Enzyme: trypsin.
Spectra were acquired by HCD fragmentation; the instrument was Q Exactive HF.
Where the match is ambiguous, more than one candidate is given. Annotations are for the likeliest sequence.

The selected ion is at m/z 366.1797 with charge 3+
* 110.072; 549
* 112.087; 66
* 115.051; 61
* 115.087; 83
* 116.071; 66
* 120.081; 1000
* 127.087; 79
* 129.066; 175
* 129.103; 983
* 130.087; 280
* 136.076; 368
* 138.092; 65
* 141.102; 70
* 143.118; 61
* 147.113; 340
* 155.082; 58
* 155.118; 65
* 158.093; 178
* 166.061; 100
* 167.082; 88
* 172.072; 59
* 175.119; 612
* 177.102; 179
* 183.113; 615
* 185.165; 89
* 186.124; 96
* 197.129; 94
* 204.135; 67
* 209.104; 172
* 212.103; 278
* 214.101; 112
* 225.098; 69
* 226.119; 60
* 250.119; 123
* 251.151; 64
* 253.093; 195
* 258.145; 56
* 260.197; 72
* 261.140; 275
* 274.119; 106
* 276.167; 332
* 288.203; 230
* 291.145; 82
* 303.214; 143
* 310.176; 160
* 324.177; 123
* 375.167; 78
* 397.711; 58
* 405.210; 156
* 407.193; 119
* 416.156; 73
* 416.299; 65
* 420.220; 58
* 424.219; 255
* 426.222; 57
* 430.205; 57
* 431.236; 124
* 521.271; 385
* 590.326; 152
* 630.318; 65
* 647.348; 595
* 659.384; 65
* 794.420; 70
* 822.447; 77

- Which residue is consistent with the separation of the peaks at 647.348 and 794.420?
  The distance between the peaks is 147.072, which fits the residue mass of phenylalanine (F), 147.068.

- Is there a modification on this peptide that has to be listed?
  No reportable modification.

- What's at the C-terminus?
  R = arginine.

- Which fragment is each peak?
  175.12 → y1 +R
276.17 → y2 +T
405.21 → y3 +E
590.33 → y5 +GK
647.35 → y6 +G
324.18 → y6++
794.42 → y7 +F
397.71 → y7++
426.22 → y8++ +G
158.09 → y1-NH3
630.32 → y6-NH3
172.07 → int GGG
112.09 → immonium R-NH3
120.08 → immonium F

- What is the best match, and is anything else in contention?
  1. MGGGFGGKETR (0.99)

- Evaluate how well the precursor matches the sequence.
  The m/z calculates to 366.1783, so the error is +3.8 ppm.